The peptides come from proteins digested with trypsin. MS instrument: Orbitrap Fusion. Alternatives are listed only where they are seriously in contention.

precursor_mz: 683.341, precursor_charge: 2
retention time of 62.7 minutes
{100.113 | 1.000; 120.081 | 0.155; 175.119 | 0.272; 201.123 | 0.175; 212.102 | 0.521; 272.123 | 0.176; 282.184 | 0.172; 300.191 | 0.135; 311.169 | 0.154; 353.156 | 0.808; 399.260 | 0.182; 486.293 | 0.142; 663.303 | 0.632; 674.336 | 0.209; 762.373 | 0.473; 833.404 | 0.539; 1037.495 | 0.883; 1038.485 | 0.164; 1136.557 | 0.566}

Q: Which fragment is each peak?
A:
175.119,y1
663.303,y6
762.373,y7
833.404,y8
1037.495,y10
1136.557,y11
212.102,b2-H2O
311.169,b3-H2O
674.336,precursor-H2O^2+
201.123,TV internal
120.081,immonium F

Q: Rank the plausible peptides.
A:
- QTVGFAVANSTDR, probability 0.99

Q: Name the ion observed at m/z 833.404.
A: That peak, m/z 833.404, is y8: the last 8 residues (AVANSTDR), charge 1+.